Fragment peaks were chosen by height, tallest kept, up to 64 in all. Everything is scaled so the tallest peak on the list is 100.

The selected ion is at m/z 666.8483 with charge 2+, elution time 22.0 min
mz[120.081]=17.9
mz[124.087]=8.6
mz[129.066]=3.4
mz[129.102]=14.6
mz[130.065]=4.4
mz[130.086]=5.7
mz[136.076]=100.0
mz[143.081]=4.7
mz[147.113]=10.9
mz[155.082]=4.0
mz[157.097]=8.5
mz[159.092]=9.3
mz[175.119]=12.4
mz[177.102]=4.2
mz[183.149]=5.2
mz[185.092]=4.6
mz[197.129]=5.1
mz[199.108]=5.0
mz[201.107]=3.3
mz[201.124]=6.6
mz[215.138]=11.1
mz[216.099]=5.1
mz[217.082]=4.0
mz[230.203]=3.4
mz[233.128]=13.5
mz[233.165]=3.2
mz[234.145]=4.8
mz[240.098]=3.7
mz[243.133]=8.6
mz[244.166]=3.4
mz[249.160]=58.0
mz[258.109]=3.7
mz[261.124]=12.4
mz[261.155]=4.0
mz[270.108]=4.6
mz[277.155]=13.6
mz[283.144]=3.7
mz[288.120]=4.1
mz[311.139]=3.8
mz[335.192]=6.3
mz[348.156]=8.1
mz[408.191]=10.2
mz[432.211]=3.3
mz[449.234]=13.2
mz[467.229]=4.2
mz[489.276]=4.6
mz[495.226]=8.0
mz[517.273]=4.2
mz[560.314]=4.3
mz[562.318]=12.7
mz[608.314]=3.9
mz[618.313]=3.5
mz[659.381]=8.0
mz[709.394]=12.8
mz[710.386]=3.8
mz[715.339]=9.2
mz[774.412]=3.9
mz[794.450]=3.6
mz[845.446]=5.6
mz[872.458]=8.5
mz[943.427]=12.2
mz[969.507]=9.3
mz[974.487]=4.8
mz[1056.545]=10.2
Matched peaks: 147.113: y1 | 234.145: y2 | 335.192: y3 | 449.234: y4 | 562.318: y5 | 709.394: y6 | 872.458: y7 | 969.507: y8 | 1056.545: y9 | 277.155: b2 | 129.102: y1-H2O | 130.086: y1-NH3 | 432.211: y4-NH3 | 249.160: a2 | 157.097: internal-SP-CO | 185.092: internal-SP | 201.124: internal-IS | 216.099: internal-NT | 233.128: internal-PY-CO | 261.124: internal-PY | 283.144: internal-YF-CO | 311.139: internal-YF | 348.156: internal-SPY | 408.191: internal-PYF | 495.226: internal-SPYF | 120.081: immonium F | 136.076: immonium Y
ID: YISPYFINTSK
Posterior probability: 0.99
Molecular formula: C64H93N13O18 | Monoisotopic mass: 1331.6762 Da | Error: +4.4 ppm | Bond coverage: 9 of 10 | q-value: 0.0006 | Order not shown by the fragments: Y1-I2

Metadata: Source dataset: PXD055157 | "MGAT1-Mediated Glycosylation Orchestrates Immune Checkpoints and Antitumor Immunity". Biological source: Homo sapiens. Experimental condition: strain: MDA-MB-468; material: cell lysate; extract: anti-Flag immunopurification, on-bead digest. Proteins were subjected to digestion with trypsin. Instrument: Q Exactive Plus; fragmentation: HCD.